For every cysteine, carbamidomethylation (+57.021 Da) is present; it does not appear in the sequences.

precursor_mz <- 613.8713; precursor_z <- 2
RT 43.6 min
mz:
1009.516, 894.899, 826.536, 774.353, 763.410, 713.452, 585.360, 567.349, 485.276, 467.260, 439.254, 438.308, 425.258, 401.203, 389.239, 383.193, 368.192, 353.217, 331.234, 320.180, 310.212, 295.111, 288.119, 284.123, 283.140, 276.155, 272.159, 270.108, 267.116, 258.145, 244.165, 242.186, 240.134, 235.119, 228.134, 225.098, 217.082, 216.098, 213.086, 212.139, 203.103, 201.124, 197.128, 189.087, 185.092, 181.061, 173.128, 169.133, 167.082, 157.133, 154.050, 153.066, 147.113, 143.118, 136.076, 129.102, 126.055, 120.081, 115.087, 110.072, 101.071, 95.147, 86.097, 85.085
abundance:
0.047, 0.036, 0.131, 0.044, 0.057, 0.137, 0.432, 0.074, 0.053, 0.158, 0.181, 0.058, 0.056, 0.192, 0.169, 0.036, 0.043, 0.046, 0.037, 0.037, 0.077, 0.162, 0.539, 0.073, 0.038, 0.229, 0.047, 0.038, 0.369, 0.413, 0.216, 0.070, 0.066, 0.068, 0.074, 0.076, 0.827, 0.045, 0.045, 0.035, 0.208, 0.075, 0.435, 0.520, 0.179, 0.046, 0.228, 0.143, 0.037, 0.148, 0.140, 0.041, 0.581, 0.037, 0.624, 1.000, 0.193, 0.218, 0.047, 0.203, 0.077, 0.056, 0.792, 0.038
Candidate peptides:
#1 SEAILKPVIEK (confidence 99%)
Modified residues: none
Calculated mass: 1225.7282 Da
Intensity explained: 61%
Cleavages seen: 8 of 10
Source protein: Midasin (MDN1, Q12019)
Protein positions: 1000-1010
Neutral mass: 1225.728 Da
Order not shown by the fragments: S1-E2, P7-V8
Explained peaks:
ion	m/z
y1	147.113
y2	276.155
y3	389.239
y5	585.360
y6	713.452
y7	826.536
b2	217.082
b3	288.119
b4	401.203
y1-H2O	129.102
y2-H2O	258.145
y5-H2O	567.349
b3-H2O	270.108
b4-H2O	383.193
a2	189.087
int PV-CO	169.133
int PV	197.128
int LK	242.186
int PVI	310.212
int LKPV	438.308
int PVIE	439.254
Imm-L/I	86.097

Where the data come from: Sample: Saccharomyces cerevisiae. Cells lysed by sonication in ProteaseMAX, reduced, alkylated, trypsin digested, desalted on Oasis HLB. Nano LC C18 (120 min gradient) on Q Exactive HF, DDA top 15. Conditions of this sample: medium: YPD. The proteins were cleaved with trypsin. Measurements were performed with Q Exactive HF as the instrument.